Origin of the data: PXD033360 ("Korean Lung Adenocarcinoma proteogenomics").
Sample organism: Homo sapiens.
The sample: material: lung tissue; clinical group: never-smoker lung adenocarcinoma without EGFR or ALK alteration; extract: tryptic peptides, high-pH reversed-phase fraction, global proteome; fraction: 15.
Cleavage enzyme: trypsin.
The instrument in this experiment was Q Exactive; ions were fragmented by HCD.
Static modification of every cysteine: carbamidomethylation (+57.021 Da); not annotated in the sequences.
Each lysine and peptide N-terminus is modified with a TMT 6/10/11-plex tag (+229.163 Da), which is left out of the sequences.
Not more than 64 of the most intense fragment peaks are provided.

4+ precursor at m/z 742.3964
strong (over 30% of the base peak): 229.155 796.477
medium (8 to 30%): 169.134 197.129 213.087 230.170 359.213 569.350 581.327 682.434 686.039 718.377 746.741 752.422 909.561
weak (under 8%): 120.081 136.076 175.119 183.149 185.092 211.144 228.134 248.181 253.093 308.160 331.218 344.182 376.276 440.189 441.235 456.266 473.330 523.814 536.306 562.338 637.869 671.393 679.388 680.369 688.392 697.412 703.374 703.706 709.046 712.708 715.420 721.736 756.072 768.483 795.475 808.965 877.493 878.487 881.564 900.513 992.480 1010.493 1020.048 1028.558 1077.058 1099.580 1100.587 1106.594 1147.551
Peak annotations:
m/z 229.155: y2
m/z 344.182: y3
m/z 441.235: y4
m/z 359.213: b1
m/z 456.266: b2
m/z 569.350: b3
m/z 682.434: b4
m/z 796.477: b5
m/z 909.561: b6
m/z 523.814: b7(2+)
m/z 581.327: b8(2+)
m/z 637.869: b9(2+)
m/z 688.392: b10(2+)
m/z 752.422: b11(2+)
m/z 808.965: b12(2+)
m/z 877.493: b13(2+)
m/z 211.144: y2-18
m/z 679.388: b10-18(2+)
m/z 331.218: a1
m/z 768.483: a5
m/z 881.564: a6
m/z 169.134: PV-28 internal
m/z 185.092: PD-28 internal
m/z 197.129: PV internal
m/z 213.087: PD internal
m/z 228.134: LN internal
m/z 253.093: HD internal
m/z 230.170: whole tag
Assignment: EPILNIHDLTQIHSDM[+15.9949]NLPVPDPI
P(correct): 0.75
Other possibilities: EPILNIHDLTQIHSDMNLP[+15.9949]VPDPI (prob. 0.15)
Protein: Proteasome activator complex subunit 3 (PSME3, P61289) | Protein positions: 47-70 | Taxon: Homo sapiens